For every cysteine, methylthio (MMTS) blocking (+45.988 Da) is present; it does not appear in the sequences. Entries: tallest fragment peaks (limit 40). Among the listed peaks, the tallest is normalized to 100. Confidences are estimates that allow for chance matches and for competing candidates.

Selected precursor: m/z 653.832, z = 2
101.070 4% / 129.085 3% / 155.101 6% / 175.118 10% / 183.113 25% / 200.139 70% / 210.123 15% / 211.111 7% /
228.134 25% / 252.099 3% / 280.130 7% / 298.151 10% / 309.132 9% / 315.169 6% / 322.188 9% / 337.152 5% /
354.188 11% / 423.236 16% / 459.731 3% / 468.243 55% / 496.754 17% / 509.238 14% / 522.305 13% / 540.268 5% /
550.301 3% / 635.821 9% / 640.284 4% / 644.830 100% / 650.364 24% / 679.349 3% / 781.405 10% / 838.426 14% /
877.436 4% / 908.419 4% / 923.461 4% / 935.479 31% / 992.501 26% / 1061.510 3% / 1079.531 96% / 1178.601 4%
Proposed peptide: QVSGPGMQVTFR (very strong)
Backbone bonds with an ion: 11 of 11
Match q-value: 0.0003
From protein: SCP domain-containing protein (HPBE_LOCUS4591, A0A3P7XU79)
Organism: Heligmosomoides polygyrus
Observed mass: 1305.649 Da
Order not fixed by the main ion series: none
Peak assignments: 101.070 = a1; 175.118 = y1; 200.139 = a2; 210.123 = b2-H2O; 211.111 = b2-NH3; 228.134 = b2; 315.169 = b3; 322.188 = y2; 423.236 = y3; 459.731 = y8-NH3^2; 468.243 = y8^2; 496.754 = y9^2; 509.238 = b6-NH3; 522.305 = y4; 540.268 = y10^2; 640.284 = b7-NH3; 644.830 = p-H2O^2; 650.364 = y5; 781.405 = y6; 838.426 = y7; 935.479 = y8; 992.501 = y9; 1079.531 = y10; 1178.601 = y11

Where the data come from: The specimen is from Heligmosomoides polygyrus bakeri. The study compares the excretory-secretory proteins of Heligmosomoides polygyrus bakeri fourth-stage larvae, males and females, that developed in mice with dextran sulphate sodium-induced colitis or in untreated control mice. Larvae were collected six days after infection, cultured by sex, and their secreted proteins identified by LC-MS/MS. Protease for the digest: trypsin. Instrument = LTQ Orbitrap Elite.